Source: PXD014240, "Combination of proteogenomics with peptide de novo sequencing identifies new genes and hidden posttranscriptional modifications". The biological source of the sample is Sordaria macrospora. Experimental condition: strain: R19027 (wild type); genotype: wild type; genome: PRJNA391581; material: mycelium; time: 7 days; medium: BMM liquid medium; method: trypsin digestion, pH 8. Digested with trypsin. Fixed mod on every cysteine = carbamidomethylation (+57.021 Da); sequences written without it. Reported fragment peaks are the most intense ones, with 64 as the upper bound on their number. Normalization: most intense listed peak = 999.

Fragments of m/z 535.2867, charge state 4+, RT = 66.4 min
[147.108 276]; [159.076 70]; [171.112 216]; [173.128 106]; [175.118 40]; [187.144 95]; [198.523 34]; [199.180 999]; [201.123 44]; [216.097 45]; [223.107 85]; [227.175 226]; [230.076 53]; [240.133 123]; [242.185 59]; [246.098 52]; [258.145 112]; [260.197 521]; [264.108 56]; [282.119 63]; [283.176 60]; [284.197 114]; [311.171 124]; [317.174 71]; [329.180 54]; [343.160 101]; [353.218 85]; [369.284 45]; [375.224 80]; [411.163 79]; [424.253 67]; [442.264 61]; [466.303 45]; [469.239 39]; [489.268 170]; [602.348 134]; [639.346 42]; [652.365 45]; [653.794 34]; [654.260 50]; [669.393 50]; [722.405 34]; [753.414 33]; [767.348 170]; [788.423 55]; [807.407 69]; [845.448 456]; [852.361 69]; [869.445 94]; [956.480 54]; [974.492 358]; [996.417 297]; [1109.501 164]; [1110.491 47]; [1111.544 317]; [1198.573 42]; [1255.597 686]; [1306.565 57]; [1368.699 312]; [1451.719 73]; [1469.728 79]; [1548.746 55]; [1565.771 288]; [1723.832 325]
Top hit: LIGLSANTLGSHEGWINDIK, probability 99%
Theoretical neutral mass: 2137.1168 Da | Matched intensity: 76% | Cleavages seen: 14 of 19 | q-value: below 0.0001 | Protein: Thioredoxin domain-containing protein (SMACR_07435, A0A8S8ZLW2) | Location: 73-92 | Neutral mass: 2137.118 Da | Order not shown by the fragments: L4-N7, I19-K20
Interpreted peaks:
* 159.08 = int SA
* 171.11 = int IG
* 173.13 = int LS-CO
* 199.18 = a2+
* 201.12 = int LS
* 216.10 = int NT
* 227.18 = b2+
* 230.08 = int ND
* 240.13 = int GLS-H2O
* 242.19 = y2-H2O+
* 258.15 = int GLS
* 260.20 = y2+
* 264.11 = int GSH-H2O
* 282.12 = int GSH
* 284.20 = b3+
* 311.17 = int NTL-H2O
* 329.18 = int NTL
* 343.16 = int IND
* 375.22 = y3+
* 411.16 = int GSHE
* 466.30 = b5-H2O+
* 489.27 = y4+
* 602.35 = y5+
* 652.37 = b7-NH3+
* 669.39 = b7+
* 753.41 = b8-NH3+
* 788.42 = y6+
* 845.45 = y7+
* 956.48 = y18++
* 974.49 = y8+
* 1111.54 = y9+
* 1198.57 = y10+
* 1255.60 = y11+
* 1368.70 = y12+
* 1451.72 = y13-H2O+
* 1469.73 = y13+
* 1565.77 = y14-H2O+
* 1723.83 = y16-H2O+